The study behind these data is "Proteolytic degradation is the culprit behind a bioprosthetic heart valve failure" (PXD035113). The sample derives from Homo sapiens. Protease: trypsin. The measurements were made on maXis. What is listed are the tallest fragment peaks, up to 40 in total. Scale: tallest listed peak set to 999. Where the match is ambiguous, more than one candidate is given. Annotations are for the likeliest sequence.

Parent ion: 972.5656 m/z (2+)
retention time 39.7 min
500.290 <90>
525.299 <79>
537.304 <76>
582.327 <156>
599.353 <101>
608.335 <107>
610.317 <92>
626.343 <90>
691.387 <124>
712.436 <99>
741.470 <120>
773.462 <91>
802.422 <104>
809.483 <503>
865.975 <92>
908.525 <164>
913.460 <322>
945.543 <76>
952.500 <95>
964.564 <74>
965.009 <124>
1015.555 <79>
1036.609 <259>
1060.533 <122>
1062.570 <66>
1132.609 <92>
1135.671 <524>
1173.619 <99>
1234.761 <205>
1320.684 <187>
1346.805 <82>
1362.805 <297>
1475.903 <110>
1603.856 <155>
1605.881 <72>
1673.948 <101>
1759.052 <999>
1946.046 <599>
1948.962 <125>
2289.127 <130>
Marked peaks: 500.290 is y4; 582.327 is b6; 599.353 is y5; 712.436 is y6; 809.483 is y7; 908.525 is b9; 1036.609 is y9; 1135.671 is y10; 1234.761 is y11; 1362.805 is y12; 1475.903 is y13; 1759.052 is y16
Leading candidate: GQPSVLQVVNLPIVERPV
Reliability: very strong, 99%
Competing matches: none found
Modified residues: none
Theoretical neutral mass: 1943.1204 Da
Error: -1.9 ppm
Matched intensity: 49%
Cleavages seen: 10 of 17
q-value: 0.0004
Protein: Prothrombin (F2, P00734)
Organism: Homo sapiens
Measured neutral mass: 1943.117 Da
Cleavage: one end was not made by the enzyme
Residues the ladder does not order: G1-Q2, P3-V5, N10-L11, E15-V18